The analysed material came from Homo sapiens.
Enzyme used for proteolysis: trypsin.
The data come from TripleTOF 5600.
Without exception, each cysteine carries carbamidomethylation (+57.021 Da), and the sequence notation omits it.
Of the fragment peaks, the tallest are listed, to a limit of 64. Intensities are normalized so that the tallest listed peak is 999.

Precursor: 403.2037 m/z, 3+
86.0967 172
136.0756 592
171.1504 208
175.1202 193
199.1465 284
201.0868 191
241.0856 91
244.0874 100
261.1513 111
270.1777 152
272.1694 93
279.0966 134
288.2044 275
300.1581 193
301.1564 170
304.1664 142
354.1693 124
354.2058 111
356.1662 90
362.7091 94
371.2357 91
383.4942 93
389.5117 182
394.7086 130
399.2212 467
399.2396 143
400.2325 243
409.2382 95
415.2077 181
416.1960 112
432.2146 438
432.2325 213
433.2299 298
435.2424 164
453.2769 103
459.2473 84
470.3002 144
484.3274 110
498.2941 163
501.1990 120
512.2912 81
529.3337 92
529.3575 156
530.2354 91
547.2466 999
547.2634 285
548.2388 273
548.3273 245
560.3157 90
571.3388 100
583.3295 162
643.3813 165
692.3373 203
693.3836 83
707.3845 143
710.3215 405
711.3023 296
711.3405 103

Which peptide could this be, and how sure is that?
* VVAEVYDQER (high, 99%)

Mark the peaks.
  136.0756 Y immonium
  171.1504 a2
  175.1202 y1
  199.1465 b2
  270.1777 b3
  300.1581 internal-VAE
  304.1664 y2
  399.2212 b4
  432.2146 y3
  470.3002 a5
  498.2941 b5
  547.2466 y4
  710.3215 y5

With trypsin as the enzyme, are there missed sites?
There are none.

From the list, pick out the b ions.
b2, b3, b4 and b5.